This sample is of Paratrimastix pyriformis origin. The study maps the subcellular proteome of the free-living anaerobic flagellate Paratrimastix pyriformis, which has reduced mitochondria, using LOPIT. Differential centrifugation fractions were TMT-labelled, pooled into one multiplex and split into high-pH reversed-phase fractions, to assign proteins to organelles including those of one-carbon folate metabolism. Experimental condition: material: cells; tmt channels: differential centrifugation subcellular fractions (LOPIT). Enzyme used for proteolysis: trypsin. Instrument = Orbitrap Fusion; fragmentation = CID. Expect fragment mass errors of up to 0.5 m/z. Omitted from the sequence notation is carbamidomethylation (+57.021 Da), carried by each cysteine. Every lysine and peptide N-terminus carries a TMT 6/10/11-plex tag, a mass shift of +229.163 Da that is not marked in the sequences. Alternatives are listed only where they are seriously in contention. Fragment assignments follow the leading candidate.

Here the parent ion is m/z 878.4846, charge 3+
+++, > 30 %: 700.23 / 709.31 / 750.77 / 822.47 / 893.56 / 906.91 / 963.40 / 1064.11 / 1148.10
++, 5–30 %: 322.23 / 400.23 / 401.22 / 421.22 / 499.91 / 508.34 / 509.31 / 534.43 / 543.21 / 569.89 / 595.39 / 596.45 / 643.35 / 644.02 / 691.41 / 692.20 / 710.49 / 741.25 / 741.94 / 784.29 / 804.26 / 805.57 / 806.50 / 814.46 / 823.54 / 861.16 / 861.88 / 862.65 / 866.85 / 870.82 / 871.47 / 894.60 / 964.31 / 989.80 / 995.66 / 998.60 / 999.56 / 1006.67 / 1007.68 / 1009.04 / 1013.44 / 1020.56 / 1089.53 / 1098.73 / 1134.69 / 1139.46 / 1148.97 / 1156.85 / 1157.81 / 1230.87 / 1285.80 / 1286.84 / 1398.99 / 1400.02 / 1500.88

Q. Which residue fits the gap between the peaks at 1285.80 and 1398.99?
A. The peaks are 113.19 apart, matching leucine or isoleucine (L/I) with residue mass 113.08.

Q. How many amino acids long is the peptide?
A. The peptide has 23 residues.

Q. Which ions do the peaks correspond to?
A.
322.23: y2 +FR
421.22: y3 +V
508.34: y4 +S
595.39: y5 +S
709.31: y6 +N
822.47: y7 +I
893.56: y8 +A
1006.67: y9 +L
1134.69: y10 +Q
400.23: b2 +AV
998.60: b8
499.91: b8++
1285.80: b11 +SAE
643.35: b11++
1398.99: b12 +L
700.23: b12++
750.77: b13++ +T
814.46: b14++ +Q
906.91: b16++ +LA
963.40: b17++ +I
1020.56: b18++ +N
1156.85: b21++ +SSV
871.47: b15++ or a7
401.22: b2 isotope
509.31: y4 isotope
710.49: y6 isotope
823.54: y7 isotope
894.60: y8 isotope
1286.84: b11 isotope
1400.02: b12 isotope

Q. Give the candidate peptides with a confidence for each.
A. AVPVTSDVSAELTQLAINSSVFR, secure

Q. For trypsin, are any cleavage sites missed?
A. The peptide contains none.

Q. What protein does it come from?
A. Hydrolase (PAPYR_5102, A0ABQ8UNH1), residues 10 to 32.